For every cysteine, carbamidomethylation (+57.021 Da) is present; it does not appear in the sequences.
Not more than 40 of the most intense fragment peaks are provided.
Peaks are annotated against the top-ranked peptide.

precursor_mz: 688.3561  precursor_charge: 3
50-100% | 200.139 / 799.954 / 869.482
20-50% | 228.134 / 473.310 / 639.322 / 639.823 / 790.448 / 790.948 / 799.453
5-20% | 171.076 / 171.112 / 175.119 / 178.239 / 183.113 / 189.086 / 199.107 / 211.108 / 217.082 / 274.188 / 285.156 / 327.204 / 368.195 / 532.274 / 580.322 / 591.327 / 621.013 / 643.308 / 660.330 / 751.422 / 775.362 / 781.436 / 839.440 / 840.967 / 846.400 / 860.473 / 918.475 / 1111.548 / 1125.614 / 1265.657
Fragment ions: y4 at 473.310, y15²⁺ at 839.440, y17²⁺ +GT at 918.475, b2 +NL at 228.134, b3 +G at 285.156, y15-H3PO4²⁺ at 790.448, y16-H3PO4²⁺ at 840.967, y17-H3PO4²⁺ at 869.482, b2-NH3 at 211.108, b4-H2O at 368.195, b13-H2O²⁺ at 639.823, a2 at 200.139, internal TS-H2O at 171.076, internal LG at 171.112, internal TS at 189.086, internal TP at 199.107, internal PTK at 327.204, y15-H3PO4²⁺ 13C at 790.948
Top candidate: NLGTPTSSTPRPSIT[+79.9663]PTKK
Chance of being right: 15%
Next best: NLGT[+79.9663]PTSSTPRPSITPTKK, probability 15%; NLGTPTSSTPRPS[+79.9663]ITPTKK, probability 10%; NLGTPTSST[+79.9663]PRPSITPTKK, probability 5%; something else, probability 55%

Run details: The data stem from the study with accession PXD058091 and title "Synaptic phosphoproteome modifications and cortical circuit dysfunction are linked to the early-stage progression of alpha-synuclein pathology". Sampled organism(s): Mus musculus. Sample details: strain: C57; material: sensorimotor cortex homogenate; treatment: alpha-synuclein preformed fibrils; time: 3 months post-injection; extract: phosphopeptide enrichment (PolyMAC). Protease used: trypsin. MS instrument: Orbitrap Fusion Lumos | fragmentation: HCD.